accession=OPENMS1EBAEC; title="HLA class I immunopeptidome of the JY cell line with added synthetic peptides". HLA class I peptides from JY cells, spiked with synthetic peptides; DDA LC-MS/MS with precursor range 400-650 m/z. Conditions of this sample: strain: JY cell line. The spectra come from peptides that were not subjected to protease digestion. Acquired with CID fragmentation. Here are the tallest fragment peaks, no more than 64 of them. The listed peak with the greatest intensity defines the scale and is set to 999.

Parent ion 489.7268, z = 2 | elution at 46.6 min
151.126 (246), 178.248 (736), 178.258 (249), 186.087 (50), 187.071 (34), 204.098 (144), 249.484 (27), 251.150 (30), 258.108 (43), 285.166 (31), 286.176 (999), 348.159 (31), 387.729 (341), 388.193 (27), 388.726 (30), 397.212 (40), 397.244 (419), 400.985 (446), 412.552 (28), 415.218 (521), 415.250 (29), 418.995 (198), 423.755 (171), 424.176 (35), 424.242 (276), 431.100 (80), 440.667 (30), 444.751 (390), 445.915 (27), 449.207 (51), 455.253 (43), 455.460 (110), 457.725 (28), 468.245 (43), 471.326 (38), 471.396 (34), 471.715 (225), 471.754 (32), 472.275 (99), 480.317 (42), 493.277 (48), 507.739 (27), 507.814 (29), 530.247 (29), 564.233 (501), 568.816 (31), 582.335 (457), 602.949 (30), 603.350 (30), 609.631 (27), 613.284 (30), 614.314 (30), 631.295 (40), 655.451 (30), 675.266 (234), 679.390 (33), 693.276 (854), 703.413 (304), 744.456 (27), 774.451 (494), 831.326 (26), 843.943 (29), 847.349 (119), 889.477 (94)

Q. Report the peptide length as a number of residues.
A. The peptide is 9 residues long.

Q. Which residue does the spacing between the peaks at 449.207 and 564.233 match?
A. With a residue mass of 115.027, aspartate (D) matches the gap of 115.026.

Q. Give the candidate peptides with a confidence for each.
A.
1. SLM[+15.9949]TDEPGL [very strong, 99%]

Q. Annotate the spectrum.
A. 286.176 [y3]; 415.218 [y4]; 530.247 [y5]; 631.295 [y6]; 348.159 [b3]; 449.207 [b4]; 564.233 [b5]; 693.276 [b6]; 847.349 [b8]; 397.212 [y4-18]; 613.284 [y6-18]; 675.266 [b6-18]; 457.725 [p-64^2]

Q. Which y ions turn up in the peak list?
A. y3, y4, y5 and y6.

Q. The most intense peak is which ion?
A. m/z 286.176 is assigned as y3, that is, the last 3 residues (PGL), charge 1+.

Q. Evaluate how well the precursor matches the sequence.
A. The computed m/z is 489.7261; the error is therefore +1.5 ppm.